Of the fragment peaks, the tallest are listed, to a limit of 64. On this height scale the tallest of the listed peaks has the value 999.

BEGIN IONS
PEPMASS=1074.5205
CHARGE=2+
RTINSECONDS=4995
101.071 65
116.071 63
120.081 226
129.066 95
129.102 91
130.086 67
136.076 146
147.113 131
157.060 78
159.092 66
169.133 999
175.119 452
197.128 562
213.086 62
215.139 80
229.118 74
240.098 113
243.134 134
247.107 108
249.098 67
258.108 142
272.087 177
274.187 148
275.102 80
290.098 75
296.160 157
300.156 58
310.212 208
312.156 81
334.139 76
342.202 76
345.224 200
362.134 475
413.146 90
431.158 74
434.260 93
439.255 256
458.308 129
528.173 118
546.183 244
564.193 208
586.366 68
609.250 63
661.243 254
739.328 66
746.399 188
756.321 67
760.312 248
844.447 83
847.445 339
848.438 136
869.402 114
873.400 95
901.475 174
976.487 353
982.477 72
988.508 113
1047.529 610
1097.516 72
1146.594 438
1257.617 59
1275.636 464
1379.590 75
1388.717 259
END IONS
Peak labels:
y1 +R 175.119
y2 +V 274.187
y3 +A 345.224
y4 +L 458.308
y5 +Q 586.366
y6 +C[Carbamidomethyl] 746.399
y7 +T 847.445
y8 +E 976.487
y9 +A 1047.529
y10 +V 1146.594
y11 +E 1275.636
y12 +I 1388.717
b2 +[Gln->pyro-Glu]-QY 275.102
b3 +S 362.134
b5 +SD 564.193
b6 +P 661.243
b7 +V 760.312
b8 +I 873.400
y11-H2O 1257.617
b4-H2O 431.158
b5-H2O 546.183
a2 247.107
a3 334.139
internal PV-CO 169.133
internal PV 197.128
internal DP 213.086
internal IE-CO 215.139
internal EV 229.118
internal IE 243.134
internal SSD-H2O 272.087
internal SSD 290.098
internal EVA 300.156
internal PVI 310.212
internal DPV 312.156
internal VIE 342.202
internal PVIE 439.255
imm Q 101.071
imm Y 136.076
Proposed peptides:
- [Gln->pyro-Glu]-QYSSDPVIEVAETC[Carbamidomethyl]QLAVR (high)
Formula: C92H146N24O33S
Monoisotopic mass: 2147.0205 Da
Stretches of unproven order: Q1-Y2, S4-D5

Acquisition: The biological source of the sample is Homo sapiens. Conditions of this sample: strain: SW480; material: cells; health: colon carcinoma; treatment: KP1339; extract: cytoplasmic fraction; method: Q Exactive shotgun proteomics. Proteins were subjected to digestion with trypsin. Fragmentation mode: HCD.